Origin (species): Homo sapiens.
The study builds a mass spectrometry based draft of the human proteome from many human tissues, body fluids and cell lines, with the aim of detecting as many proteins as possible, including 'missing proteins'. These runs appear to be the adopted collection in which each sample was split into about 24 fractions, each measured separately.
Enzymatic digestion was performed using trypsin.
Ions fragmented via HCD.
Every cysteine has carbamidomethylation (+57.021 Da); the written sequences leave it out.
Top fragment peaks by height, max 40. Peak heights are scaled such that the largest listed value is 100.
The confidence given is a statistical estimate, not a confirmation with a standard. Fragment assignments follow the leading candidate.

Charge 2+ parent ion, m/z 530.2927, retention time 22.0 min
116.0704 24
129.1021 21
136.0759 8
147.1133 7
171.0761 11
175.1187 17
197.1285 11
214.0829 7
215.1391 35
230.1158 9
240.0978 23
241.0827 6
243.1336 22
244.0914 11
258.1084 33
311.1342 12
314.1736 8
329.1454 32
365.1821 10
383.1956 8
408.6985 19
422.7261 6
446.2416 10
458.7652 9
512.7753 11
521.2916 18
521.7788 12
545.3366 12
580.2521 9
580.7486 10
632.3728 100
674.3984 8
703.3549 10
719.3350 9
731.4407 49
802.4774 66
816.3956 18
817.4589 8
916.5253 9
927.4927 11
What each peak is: 175.1187 is y1, 545.3366 is y4, 632.3728 is y5, 731.4407 is y6, 802.4774 is y7, 916.5253 is y8, 458.7652 is y8++, 258.1084 is b2, 329.1454 is b3, 240.0978 is b2-H2O, 241.0827 is b2-NH3, 311.1342 is b3-H2O, 116.0704 is a1, 230.1158 is a2, 521.2916 is parent-H2O++, 521.7788 is parent-NH3++, 215.1391 is int EI-CO, 243.1336 is int EI
ID: [+42.0106]-TNAVSEIKR
Chance of being right: 0.99
Formula: C44H78N14O16 | Calculated monoisotopic mass: 1058.5720 Da | Precursor mass error: -1.1 ppm | Matched intensity: 68% | Bonds covered: 6 of 8 | Taxon: Homo sapiens | Measured neutral mass: 1058.571 Da | Order taken from the database: E6-K8